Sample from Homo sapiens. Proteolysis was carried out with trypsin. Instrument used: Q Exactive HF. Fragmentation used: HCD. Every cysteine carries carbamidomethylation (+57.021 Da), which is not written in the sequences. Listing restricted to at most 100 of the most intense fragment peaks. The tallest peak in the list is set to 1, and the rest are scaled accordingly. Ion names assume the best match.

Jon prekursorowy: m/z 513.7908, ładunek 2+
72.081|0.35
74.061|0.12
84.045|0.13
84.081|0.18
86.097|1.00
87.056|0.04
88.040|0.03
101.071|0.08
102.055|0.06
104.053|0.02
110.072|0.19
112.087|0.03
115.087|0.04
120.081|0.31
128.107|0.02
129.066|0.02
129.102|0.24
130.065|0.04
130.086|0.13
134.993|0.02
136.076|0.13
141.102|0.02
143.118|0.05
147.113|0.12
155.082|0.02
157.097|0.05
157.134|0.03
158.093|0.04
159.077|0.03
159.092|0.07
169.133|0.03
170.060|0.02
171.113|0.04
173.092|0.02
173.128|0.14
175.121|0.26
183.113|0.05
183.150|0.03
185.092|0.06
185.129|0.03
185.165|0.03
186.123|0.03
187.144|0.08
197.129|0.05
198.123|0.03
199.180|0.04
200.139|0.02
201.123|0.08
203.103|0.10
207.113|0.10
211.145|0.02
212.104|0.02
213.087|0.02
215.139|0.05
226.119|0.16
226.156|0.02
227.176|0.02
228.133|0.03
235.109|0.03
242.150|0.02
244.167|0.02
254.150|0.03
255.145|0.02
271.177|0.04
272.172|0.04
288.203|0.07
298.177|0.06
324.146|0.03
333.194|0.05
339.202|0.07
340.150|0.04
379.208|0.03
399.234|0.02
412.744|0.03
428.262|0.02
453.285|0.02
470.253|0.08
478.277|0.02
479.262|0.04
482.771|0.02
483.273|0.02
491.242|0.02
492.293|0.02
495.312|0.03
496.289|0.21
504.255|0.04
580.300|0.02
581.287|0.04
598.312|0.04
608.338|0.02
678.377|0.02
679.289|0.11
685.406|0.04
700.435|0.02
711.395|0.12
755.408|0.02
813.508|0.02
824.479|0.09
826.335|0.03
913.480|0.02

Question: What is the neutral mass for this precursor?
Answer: In daltons, 1025.567, from (m/z − 1.00728) × 2.

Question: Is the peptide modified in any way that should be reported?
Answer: No modification to report.

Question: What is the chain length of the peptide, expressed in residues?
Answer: Number of residues: 8.

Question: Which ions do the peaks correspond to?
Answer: 86.097 is imm. L/I | 129.102 is y1-H2O | 110.072 is imm. H | 84.081 is imm. K-NH3 | 84.045 is imm. Q-NH3 | 130.086 is y1-NH3 | 74.061 is a1 | 711.395 is y5 | 147.113 is y1 | 203.103 is b2 | 824.479 is y6 | 470.253 is y3 | 101.071 is imm. Q | 159.092 is imm. W | 298.177 is b3-H2O | 185.092 is b2-H2O | 333.194 is y2 | 598.312 is y4 | 581.287 is y4-NH3 | 379.208 is int(LQH) | 412.744 is y6++ | 580.300 is y4-H2O | 492.293 is int(ILQH)

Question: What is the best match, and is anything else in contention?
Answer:
1. TTILQHWK, 0.99

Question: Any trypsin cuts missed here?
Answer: No missed sites.

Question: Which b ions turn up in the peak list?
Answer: b2.

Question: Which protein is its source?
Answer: DNA-dependent protein kinase catalytic subunit (PRKDC, P78527), residues 1620 to 1627.

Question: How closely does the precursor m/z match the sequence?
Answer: By calculation the m/z is 513.7902, which means an error of +1.2 ppm.